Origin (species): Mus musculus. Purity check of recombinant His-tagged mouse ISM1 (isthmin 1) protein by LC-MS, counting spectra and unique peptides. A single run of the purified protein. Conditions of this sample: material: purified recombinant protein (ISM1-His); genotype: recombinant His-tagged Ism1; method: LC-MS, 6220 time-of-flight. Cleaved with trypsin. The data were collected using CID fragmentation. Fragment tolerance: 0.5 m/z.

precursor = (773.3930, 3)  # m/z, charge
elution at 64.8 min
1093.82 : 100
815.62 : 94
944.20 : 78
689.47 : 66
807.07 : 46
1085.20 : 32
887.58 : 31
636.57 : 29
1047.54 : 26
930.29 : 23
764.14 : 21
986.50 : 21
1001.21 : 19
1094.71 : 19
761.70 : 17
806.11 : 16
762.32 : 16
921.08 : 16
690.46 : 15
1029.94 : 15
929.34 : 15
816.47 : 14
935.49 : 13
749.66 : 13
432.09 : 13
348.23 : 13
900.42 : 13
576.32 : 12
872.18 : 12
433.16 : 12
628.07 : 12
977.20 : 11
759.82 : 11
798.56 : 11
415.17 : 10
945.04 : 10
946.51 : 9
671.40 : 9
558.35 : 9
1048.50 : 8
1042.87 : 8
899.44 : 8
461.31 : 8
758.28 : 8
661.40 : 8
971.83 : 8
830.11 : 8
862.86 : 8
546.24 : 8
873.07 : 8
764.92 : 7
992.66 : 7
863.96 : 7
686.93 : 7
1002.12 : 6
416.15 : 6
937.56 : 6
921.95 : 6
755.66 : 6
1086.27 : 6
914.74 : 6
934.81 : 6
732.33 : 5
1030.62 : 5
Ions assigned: 432.09 (y4) | 946.51 (y9) | 636.57 (y12(2+) +PDL) | 815.62 (y15(2+) +PNF) | 872.18 (y16(2+) +L) | 1042.87 (y19(2+) +LLD) | 348.23 (b3 +SFL) | 461.31 (b4 +L) | 576.32 (b5 +D) | 689.47 (b6 +L) | 900.42 (b8 +PN) | 1047.54 (b9 +F) | 686.93 (b12(2+) +PDL) | 830.11 (b15(2+) +SKA) | 887.58 (b16(2+) +D) | 944.20 (b17(2+) +I) | 1001.21 (b18(2+) +N) | 1029.94 (b19(2+) +G) | 1093.82 (b20(2+) +Q) | 415.17 (y4-NH3) | 558.35 (b5-H2O) | 671.40 (b6-H2O) | 1030.62 (b9-NH3) | 661.40 (a6) | 929.34 (y17(2+) or y9-NH3) | 690.46 (b6 13C) | 1048.50 (b9 13C)
Candidate: SFLLDLPNFPDLSKADINGQN (confidence 0.99)
Mods: none
Precursor mass error: -0.8 ppm
Share of listed intensity explained: 58%
Bond coverage: 14 of 20
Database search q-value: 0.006
Source protein: Isthmin-1 (Ism1, A2ATD1)
Position in protein: 92-112
Observed mass: 2317.157 Da
Specificity: one end was not made by the enzyme